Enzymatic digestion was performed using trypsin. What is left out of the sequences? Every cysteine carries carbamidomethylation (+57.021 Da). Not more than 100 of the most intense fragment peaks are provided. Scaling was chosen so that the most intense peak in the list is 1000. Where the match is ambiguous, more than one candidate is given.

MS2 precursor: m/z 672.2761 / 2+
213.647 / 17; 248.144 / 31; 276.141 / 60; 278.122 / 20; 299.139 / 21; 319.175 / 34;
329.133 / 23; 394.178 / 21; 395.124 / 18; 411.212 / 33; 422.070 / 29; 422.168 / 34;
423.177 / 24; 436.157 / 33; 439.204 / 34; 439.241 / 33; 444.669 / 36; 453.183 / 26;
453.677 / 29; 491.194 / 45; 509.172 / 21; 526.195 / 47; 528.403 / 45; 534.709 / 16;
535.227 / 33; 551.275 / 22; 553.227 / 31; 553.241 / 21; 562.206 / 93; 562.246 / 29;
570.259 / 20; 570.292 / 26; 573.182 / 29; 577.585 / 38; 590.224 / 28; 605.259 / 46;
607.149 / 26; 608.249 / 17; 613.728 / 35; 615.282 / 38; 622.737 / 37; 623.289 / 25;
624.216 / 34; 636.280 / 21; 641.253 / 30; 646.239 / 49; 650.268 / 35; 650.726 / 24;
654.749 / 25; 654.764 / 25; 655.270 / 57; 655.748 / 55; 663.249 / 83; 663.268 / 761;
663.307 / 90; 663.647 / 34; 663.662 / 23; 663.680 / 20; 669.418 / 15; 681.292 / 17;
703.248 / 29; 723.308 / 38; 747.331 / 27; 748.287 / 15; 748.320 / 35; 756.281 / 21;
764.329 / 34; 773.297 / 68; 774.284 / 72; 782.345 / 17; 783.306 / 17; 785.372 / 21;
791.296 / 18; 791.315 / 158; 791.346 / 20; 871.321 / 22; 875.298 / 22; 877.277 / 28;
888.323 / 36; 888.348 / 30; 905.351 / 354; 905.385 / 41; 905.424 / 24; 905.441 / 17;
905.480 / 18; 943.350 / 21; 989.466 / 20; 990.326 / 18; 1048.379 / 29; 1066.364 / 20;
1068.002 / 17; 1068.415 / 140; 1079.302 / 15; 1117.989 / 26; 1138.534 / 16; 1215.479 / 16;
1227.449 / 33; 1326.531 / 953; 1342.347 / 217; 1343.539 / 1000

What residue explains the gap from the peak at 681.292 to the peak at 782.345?
Gap of 101.053 observed, consistent with residue mass 101.048 for threonine (T).

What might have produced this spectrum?
- QFYNQTY[Phospho]GSR, probability 0.99

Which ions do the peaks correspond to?
248.144 -> a2; 319.175 -> y3; 422.168 -> b3-17; 439.204 -> b3; 444.669 -> y7-17(2+); 453.183 -> y7(2+); 526.195 -> y8-17(2+); 534.709 -> y8(2+); 535.227 -> b4-18; 553.241 -> b4; 562.206 -> y4; 608.249 -> y9(2+); 623.289 -> prec-98(2+); 663.249 -> y5; 663.268 -> prec-18(2+); 681.292 -> b5; 764.329 -> b6-18; 773.297 -> y6-18; 774.284 -> y6-17; 782.345 -> b6; 791.315 -> y6; 888.323 -> y7-17; 905.351 -> y7; 1068.415 -> y8; 1215.479 -> y9; 1343.539 -> prec

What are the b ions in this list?
b3, b4, b5 and b6.

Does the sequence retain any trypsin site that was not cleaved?
No.

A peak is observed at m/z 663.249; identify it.
m/z 663.249: y5, the last 5 residues (TYGSR), charge 1+.

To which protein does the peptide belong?
OTU domain-containing protein 4 (OTUD4, Q01804), residues 1041 to 1050.